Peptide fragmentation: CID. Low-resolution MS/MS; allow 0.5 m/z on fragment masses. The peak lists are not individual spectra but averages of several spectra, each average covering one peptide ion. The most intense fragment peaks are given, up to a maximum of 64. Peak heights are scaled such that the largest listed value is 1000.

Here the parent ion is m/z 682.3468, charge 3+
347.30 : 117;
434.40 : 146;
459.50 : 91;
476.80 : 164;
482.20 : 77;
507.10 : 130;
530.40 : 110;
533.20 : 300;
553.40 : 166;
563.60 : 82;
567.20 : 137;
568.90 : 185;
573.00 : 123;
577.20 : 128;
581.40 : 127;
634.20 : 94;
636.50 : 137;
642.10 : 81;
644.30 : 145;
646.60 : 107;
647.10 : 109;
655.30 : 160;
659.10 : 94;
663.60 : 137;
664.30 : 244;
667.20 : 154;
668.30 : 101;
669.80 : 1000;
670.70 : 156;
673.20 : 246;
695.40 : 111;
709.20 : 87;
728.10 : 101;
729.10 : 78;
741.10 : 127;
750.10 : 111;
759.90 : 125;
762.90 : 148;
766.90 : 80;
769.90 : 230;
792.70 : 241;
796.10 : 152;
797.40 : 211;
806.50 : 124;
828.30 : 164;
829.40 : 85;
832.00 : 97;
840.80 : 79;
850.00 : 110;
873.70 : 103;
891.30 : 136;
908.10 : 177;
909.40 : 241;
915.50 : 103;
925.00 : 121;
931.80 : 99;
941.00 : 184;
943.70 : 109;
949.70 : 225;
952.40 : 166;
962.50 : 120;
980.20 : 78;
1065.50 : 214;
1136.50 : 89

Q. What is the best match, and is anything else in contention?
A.
  SIM[Oxidation]NDEFVIAFNTISSIK (99%)

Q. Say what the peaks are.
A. 347.30 = y3; 434.40 = y4; 909.40 = y8; 792.70 = y14^2+; 577.20 = b5; 952.40 = b8; 1065.50 = b9; 533.20 = b9^2+; 1136.50 = b10; 568.90 = b10^2+; 750.10 = b13^2+; 806.50 = b14^2+

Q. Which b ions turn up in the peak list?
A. b5, b8, b9, b10, b13 and b14.